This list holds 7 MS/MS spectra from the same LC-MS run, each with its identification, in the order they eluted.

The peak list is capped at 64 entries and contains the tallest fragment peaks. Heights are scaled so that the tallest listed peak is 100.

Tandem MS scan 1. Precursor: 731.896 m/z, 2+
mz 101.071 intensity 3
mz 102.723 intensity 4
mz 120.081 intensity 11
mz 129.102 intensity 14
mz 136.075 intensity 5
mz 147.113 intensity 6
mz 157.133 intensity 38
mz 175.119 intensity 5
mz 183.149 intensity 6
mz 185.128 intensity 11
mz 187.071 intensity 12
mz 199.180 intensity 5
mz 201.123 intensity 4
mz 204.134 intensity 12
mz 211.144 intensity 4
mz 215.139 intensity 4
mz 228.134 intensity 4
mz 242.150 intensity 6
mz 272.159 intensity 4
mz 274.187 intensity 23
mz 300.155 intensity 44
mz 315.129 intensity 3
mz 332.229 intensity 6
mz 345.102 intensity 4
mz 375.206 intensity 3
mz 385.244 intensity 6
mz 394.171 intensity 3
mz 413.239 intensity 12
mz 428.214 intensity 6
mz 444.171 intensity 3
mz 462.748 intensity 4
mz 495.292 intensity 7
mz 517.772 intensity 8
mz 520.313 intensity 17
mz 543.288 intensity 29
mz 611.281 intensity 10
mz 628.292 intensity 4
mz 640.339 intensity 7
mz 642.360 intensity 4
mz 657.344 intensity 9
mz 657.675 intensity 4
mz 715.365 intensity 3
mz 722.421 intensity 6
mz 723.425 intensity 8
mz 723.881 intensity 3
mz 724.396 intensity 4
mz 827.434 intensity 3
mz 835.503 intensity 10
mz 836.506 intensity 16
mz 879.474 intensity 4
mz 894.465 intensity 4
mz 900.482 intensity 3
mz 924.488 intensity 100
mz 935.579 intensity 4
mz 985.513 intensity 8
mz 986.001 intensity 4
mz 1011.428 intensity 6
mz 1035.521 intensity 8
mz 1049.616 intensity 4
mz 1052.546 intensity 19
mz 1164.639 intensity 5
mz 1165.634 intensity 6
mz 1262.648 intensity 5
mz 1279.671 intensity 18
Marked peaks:
y1-H2O: 129.10
imm(Y): 136.08
y1: 147.11
a2: 157.13
b2: 185.13
y2: 204.13
a3: 272.16
b3: 300.16
y3: 332.23
int DDN: 345.10
int DDNV: 444.17
y4: 495.29
b6: 628.29
y6: 722.42
y7: 835.50
Candidate peptides:
- AIDDNVLNIYKGK: confident
Modifications: none
Neutral mass: 1461.777 Da
Looks chimeric with: GELIQPNAVPGDVR/2 at m/z 732.89, with y1 175.12, b2 187.07, y2 274.19, b4 413.24, y5 543.29, y6 642.36, y8 827.43, y9 924.49, y10 1052.55, y11 1165.63

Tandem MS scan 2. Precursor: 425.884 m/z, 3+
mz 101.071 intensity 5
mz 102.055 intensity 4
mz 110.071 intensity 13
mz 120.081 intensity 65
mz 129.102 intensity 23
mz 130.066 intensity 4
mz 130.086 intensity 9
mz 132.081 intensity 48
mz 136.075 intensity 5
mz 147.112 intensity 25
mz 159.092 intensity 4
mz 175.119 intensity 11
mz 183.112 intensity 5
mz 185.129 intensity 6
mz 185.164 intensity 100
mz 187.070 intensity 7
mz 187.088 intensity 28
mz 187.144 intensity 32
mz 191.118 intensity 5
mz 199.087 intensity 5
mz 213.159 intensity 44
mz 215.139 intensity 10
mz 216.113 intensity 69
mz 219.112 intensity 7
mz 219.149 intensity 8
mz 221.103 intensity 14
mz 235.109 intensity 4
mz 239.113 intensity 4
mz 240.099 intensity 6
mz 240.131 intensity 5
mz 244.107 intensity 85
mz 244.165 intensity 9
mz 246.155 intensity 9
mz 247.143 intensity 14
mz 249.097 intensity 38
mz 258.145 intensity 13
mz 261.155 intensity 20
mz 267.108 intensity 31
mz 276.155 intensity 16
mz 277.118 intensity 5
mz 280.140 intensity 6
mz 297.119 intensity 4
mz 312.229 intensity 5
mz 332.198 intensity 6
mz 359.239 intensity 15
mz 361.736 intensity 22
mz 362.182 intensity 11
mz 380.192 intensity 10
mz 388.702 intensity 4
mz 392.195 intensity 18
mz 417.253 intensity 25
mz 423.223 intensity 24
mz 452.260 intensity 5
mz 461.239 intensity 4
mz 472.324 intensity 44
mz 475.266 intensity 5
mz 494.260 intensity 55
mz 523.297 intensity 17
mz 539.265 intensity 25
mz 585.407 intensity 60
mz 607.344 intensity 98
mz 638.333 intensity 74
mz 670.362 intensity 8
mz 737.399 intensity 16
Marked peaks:
imm(E): 102.06
imm(H): 110.07
imm(F): 120.08
y1-H2O: 129.10
y1-NH3: 130.09
y1: 147.11
a2: 187.14
y3(2+): 191.12
b2: 215.14
y2: 244.17
y4: 452.26
y5: 523.30
y6: 670.36
Candidate peptides:
- TLEDFFAAHPK: fairly confident
Modifications: none
Neutral mass: 1274.630 Da
Looks chimeric with: LVVFMNK/2 at m/z 425.75, with b2 213.16, y2 261.16, b3 312.23, y3 392.20, y4 539.27, y5 638.33, y6 737.40

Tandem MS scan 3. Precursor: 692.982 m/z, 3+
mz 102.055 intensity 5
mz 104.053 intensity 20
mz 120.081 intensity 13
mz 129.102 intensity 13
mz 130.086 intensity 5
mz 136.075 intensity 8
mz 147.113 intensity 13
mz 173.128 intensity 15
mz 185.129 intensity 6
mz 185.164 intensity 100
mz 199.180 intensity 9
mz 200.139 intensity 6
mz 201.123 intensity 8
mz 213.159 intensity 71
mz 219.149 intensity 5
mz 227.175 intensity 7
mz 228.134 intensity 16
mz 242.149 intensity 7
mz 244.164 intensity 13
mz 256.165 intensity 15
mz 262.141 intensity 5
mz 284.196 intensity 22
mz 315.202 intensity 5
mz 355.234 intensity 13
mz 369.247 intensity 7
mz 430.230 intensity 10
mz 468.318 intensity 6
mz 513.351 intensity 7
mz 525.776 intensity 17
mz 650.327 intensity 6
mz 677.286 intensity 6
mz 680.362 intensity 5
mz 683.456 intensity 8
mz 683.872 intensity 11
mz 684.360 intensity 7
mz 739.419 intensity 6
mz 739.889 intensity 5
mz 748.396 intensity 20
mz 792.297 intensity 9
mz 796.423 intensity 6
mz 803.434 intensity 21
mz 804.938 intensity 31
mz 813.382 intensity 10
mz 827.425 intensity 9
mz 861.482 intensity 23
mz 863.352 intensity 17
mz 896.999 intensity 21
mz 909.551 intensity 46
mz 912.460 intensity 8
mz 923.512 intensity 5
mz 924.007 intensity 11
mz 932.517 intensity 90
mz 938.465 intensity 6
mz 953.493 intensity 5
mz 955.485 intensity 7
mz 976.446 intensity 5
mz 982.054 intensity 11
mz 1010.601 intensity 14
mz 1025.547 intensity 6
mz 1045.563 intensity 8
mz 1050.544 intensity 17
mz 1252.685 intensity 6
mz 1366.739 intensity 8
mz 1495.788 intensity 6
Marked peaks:
imm(M): 104.05
y1-H2O: 129.10
y1-NH3: 130.09
y1: 147.11
a2: 185.16
b2: 213.16
y2: 262.14
y4: 430.23
y6: 677.29
y8: 863.35
y9: 976.45
Candidate peptides:
- VLVPDMAAGC[Carbamidomethyl]SLADSC[Carbamidomethyl]PADK: fairly confident
Modifications: carbamidomethylation on C10 and carbamidomethylation on C16
Neutral mass: 2075.924 Da
Looks chimeric with: IVAALLENNQTPEGIRIPK/3 at m/z 692.73, with y2 244.16, b3 284.20, b4 355.23, b5 468.32, y4 513.35, y6 683.46, y8 909.55, y9 1010.60, y12 1366.74, y13 1495.79

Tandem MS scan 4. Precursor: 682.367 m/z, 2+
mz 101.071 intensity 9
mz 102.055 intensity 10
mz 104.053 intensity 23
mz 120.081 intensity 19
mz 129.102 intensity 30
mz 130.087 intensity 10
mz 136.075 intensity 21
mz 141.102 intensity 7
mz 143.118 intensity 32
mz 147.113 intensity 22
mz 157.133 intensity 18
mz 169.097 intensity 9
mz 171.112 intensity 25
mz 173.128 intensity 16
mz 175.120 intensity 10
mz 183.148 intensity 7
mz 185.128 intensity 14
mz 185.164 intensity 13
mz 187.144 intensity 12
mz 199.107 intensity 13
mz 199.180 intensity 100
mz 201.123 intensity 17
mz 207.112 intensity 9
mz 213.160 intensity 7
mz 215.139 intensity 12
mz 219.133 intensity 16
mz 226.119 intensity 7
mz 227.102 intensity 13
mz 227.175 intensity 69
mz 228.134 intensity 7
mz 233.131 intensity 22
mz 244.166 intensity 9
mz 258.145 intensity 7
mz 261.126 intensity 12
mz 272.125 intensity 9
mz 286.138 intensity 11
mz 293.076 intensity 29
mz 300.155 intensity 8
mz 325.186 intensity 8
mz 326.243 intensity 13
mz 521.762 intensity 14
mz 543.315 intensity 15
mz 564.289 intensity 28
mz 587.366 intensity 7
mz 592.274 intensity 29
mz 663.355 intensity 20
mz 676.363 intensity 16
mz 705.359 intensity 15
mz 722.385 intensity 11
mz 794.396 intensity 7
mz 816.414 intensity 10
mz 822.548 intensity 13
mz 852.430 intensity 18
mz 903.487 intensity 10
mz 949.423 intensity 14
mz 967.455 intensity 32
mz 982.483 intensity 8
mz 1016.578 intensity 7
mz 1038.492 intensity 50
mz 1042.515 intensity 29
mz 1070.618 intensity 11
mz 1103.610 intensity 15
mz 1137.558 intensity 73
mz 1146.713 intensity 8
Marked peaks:
imm(Q): 101.07
imm(E): 102.06
imm(M): 104.05
imm(F): 120.08
y1-H2O: 129.10
y1-NH3: 130.09
int VA-CO: 143.12
y1: 147.11
int VA: 171.11
int IV-CO: 185.16
a2: 199.18
int IV: 213.16
b2: 227.18
y2-NH3: 258.15
int VAD: 286.14
b3: 326.24
y5: 592.27
y6: 705.36
y7: 852.43
y8: 967.46
y9: 1038.49
y10: 1137.56
Candidate peptides:
- LIVADFLGMEQK: confident
Modifications: none
Neutral mass: 1362.719 Da

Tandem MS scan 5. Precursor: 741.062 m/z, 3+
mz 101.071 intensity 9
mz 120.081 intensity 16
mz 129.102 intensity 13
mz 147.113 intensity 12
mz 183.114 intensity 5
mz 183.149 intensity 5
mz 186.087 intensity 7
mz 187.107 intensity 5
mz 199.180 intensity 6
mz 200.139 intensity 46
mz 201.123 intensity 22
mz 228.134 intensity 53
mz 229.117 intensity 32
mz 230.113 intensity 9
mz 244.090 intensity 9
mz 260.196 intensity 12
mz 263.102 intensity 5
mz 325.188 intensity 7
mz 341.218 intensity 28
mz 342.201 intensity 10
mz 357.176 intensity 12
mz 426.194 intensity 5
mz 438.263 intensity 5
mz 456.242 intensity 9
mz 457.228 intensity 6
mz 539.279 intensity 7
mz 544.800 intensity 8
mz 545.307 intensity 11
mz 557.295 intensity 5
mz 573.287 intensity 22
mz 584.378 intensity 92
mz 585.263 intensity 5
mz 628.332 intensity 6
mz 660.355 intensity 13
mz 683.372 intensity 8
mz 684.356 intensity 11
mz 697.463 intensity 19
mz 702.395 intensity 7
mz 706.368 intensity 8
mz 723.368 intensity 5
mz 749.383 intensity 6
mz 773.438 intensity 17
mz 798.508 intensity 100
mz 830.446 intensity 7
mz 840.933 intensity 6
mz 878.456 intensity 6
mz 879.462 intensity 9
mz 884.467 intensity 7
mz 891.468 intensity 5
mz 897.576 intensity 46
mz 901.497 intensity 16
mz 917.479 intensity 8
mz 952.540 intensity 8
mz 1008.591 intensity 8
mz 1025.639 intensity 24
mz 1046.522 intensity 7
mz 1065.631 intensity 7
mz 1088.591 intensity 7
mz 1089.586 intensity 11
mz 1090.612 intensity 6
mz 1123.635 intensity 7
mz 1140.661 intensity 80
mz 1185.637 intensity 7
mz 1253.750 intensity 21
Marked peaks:
imm(Q): 101.07
imm(F): 120.08
y1-H2O: 129.10
y1: 147.11
b2: 187.11
y2-H2O: 200.14
y2-NH3: 201.12
b4-H2O: 357.18
b7-H2O: 628.33
y6: 660.36
y14-NH3(2+): 706.37
y7: 773.44
y8-NH3: 884.47
y8: 901.50
y11: 1185.64
Candidate peptides:
- VSSTGTIFGSVGNIQIAEELAK: fairly confident
Modifications: none
Neutral mass: 2220.164 Da
Looks chimeric with: NLIDQVTIPAGVLK/2 at m/z 740.94, with b2 228.13, y2 260.20, b3 341.22, b4 456.24, y6 584.38, b6 683.37, y7 697.46, y8 798.51, y9 897.58, y10 1025.64, y11 1140.66, y12 1253.75

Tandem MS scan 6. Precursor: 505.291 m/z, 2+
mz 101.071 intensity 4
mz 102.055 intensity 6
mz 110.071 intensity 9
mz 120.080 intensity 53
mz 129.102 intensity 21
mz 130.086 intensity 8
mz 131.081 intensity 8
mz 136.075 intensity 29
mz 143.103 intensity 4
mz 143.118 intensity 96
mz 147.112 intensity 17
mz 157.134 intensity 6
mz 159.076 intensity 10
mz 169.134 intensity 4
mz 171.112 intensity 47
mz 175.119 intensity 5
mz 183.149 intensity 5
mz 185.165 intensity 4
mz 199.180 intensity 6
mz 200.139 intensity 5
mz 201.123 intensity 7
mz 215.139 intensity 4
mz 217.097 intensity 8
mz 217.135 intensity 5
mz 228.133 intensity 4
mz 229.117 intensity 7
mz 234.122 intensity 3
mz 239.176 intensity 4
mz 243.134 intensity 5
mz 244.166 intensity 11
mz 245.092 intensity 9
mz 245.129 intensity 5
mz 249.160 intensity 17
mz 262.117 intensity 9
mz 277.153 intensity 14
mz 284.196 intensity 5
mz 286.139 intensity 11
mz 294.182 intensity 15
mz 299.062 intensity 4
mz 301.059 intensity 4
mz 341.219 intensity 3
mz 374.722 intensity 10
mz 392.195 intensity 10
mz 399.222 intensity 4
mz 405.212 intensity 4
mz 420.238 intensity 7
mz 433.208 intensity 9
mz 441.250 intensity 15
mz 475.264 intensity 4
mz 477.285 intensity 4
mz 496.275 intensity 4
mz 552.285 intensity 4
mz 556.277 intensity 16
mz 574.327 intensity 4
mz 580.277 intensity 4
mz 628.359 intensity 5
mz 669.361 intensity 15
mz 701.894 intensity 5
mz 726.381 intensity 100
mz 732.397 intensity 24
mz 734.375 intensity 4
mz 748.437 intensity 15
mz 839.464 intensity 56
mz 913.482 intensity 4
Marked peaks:
imm(F): 120.08
y1-H2O: 129.10
y1-NH3: 130.09
a2: 143.12
y1: 147.11
b2: 171.11
int ID-CO: 201.12
int ID: 229.12
y2-NH3: 277.15
b3: 284.20
int GID: 286.14
y2: 294.18
b4: 341.22
int LGID: 399.22
y7(2+): 420.24
int GIDF: 433.21
y3: 441.25
y4: 556.28
y5: 669.36
y6: 726.38
y7: 839.46
Candidate peptides:
- GLLGIDFFK: confident
Modifications: none
Neutral mass: 1008.567 Da

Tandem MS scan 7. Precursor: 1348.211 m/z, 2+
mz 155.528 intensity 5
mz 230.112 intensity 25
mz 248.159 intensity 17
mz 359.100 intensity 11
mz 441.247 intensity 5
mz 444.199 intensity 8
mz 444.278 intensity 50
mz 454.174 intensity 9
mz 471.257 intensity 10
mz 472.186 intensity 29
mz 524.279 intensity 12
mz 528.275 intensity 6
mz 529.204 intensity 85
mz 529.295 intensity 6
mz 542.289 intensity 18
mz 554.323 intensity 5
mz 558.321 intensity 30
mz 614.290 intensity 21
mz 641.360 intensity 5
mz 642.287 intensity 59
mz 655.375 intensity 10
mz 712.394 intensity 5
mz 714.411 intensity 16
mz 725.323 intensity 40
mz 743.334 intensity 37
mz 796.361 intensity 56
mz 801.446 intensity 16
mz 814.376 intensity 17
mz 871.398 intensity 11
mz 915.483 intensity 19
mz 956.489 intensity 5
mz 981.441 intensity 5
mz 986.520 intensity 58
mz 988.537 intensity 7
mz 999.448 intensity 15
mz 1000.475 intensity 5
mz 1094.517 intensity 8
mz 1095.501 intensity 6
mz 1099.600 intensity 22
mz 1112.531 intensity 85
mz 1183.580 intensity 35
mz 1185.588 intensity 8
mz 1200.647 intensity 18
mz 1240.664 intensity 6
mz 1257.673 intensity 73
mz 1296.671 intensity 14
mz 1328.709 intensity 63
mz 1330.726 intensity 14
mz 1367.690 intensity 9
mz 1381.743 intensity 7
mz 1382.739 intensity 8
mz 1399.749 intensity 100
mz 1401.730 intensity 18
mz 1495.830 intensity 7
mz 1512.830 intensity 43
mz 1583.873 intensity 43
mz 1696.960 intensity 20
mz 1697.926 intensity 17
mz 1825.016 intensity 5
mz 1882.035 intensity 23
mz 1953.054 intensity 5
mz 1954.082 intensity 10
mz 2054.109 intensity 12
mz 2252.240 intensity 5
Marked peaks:
int TAG: 230.11
y2: 248.16
b3: 359.10
y4: 444.28
b4-H2O: 454.17
b4: 472.19
b5: 529.20
y5: 558.32
a6: 614.29
b6: 642.29
y7: 714.41
b7-H2O: 725.32
b7: 743.33
b8-H2O: 796.36
y8: 801.45
b8: 814.38
b9: 871.40
y9: 915.48
b10-H2O: 981.44
y10: 986.52
b10: 999.45
b11-H2O: 1094.52
b11-NH3: 1095.50
y11: 1099.60
b11: 1112.53
b12: 1183.58
y12: 1200.65
y13: 1257.67
b13: 1296.67
y14: 1328.71
b14: 1367.69
y15-H2O: 1381.74
y15-H2O M+1: 1382.74
y15: 1399.75
y16: 1512.83
y17: 1583.87
y18: 1696.96
y19: 1825.02
y20: 1882.04
y21: 1953.05
y22: 2054.11
Candidate peptides:
- [Gln->pyro-Glu]-QC[Carbamidomethyl]SLGITAGQLAIAAGTIANSGVNPVTK: confident
Modifications: cyclisation to pyroglutamate on the N-terminus and carbamidomethylation on C2
Neutral mass: 2694.407 Da

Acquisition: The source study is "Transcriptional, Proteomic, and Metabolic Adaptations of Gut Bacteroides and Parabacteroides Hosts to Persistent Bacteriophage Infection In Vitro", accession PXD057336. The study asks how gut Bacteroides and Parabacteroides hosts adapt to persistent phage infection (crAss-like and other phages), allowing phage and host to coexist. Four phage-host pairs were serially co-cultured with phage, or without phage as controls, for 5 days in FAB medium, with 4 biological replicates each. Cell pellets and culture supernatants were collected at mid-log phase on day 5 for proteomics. The sample was digested using trypsin. The instrument was Orbitrap Exploris 480, and the fragmentation method was HCD.